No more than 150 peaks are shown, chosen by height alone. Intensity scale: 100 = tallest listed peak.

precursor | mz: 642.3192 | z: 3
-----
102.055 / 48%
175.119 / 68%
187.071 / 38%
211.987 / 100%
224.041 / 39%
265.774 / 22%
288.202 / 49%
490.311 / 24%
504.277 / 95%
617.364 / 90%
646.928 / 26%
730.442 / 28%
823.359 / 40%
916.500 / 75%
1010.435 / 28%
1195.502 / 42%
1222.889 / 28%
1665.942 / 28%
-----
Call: M[Oxidation]YRENIGEADILSELR, 0.90
PTMs: oxidation on M1
Monoisotopic mass: 1923.9360 Da
Backbone bonds with an ion: 6 of 15
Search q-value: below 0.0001
Source protein: Sulfite reductase [NADPH] hemoprotein beta-component (cysI, O32213)
Protein positions: 519-534
Protein's organism: Bacillus subtilis
Observed mass: 1923.936 Da
Peaks accounted for:
175.12  y1
288.20  y2
504.28  y4
617.36  y5
730.44  y6
916.50  y8
1195.50  b10
187.07  internal GE
102.06  Imm-E

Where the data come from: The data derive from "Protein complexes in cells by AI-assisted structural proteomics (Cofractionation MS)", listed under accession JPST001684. Taxon: Bacillus subtilis subsp. subtilis str. 168. Enzyme: trypsin. The instrument in this experiment was Q Exactive.